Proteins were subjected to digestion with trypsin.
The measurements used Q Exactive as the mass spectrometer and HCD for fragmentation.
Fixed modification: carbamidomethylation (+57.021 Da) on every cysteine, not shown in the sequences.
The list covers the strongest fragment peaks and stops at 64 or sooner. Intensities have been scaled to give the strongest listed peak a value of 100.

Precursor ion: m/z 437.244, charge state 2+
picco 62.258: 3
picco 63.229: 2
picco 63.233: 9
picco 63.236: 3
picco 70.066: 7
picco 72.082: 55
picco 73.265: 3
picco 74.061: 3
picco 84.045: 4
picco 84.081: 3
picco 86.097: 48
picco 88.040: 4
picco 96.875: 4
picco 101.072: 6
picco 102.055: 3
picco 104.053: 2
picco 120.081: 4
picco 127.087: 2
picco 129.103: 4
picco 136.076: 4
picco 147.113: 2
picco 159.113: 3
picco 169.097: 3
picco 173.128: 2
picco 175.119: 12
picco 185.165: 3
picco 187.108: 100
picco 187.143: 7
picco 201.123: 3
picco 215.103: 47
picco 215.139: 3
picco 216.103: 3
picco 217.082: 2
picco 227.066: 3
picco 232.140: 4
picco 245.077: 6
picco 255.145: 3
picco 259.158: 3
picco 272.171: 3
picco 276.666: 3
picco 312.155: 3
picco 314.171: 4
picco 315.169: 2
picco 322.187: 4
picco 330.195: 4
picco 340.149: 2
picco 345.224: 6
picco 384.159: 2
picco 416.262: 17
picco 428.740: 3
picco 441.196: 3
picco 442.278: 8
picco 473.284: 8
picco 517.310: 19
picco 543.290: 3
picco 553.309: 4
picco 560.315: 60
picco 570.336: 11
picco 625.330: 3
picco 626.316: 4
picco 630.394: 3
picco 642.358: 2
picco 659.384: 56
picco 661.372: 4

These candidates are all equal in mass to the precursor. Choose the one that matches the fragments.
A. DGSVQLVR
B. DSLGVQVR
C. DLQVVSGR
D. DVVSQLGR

D, namely DVVSQLGR.

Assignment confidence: 99%
Peak identities: 175.119: y1 | 232.140: y2 | 345.224: y3 | 473.284: y4 | 560.315: y5 | 659.384: y6 | 330.195: y6++ | 215.103: b2 | 314.171: b3 | 543.290: y5-NH3 | 88.040: a1 | 187.108: a2 | 315.169: int VSQ | 72.082: immonium V | 84.045: immonium Q-NH3 | 86.097: immonium L/I | 101.072: immonium Q